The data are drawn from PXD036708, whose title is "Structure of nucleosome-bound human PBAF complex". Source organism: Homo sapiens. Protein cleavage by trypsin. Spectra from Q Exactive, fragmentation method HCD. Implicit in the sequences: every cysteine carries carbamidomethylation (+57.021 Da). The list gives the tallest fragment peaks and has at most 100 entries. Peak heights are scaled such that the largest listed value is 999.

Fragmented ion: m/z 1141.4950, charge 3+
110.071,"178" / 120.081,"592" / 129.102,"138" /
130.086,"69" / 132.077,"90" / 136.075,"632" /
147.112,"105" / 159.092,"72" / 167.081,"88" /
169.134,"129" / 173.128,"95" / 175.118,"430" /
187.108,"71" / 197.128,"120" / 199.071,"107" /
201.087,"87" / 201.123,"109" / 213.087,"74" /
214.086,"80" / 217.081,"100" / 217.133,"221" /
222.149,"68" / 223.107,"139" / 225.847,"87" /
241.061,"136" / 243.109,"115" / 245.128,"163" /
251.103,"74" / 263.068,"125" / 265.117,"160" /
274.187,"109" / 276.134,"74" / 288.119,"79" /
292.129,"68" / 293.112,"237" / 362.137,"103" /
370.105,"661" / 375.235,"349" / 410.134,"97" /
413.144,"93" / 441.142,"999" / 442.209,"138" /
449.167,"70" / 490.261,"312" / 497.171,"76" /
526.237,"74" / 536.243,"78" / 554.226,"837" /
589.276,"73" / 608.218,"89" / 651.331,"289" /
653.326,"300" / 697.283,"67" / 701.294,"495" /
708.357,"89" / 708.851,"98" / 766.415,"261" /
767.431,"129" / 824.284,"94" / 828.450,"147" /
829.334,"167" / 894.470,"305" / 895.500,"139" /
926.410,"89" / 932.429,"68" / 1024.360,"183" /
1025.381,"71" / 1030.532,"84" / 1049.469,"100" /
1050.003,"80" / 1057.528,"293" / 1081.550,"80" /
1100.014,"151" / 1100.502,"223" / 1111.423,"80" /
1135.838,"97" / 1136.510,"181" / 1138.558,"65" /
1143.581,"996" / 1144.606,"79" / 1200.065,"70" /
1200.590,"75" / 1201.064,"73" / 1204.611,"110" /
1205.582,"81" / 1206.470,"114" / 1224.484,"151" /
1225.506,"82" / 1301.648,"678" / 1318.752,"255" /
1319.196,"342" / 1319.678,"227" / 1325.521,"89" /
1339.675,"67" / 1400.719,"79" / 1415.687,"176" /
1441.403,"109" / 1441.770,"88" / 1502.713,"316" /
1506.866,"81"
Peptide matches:
- YEEGESEAESITSFM[Oxidation]DVSNPFYQLYDTVR (99%)
Calculated mass: 3421.4820 Da; Precursor error: -5.5 ppm; Intensity explained: 41%; Bond coverage: 20 of 28; Species: Homo sapiens; Order not fixed by the main ion series: Y1-E2, E3-E5, S6-E7, A8-E9, S13-F14, M15-V17
Explained peaks:
175.118 y1
274.187 y2
375.235 y3
490.261 y4
653.326 y5
766.415 y6
894.470 y7
1057.528 y8
1204.611 y9
1301.648 y10
651.331 y10^2
1415.687 y11
708.357 y11^2
1502.713 y12
932.429 y15^2
1049.469 y17^2
1100.014 y18^2
1200.065 y20^2
293.112 b2
608.218 b5
824.284 b7
1024.360 b9
1111.423 b10
1224.484 b11
1325.521 b12
1206.470 b11-H2O
265.117 a2
1135.838 prec-NH3^3
288.119 int SEA
362.137 int M[Oxidation]DV
410.134 int FM[Oxidation]D
449.167 int M[Oxidation]DVS
497.171 int SFM[Oxidation]D
120.081 immonium F
136.075 immonium Y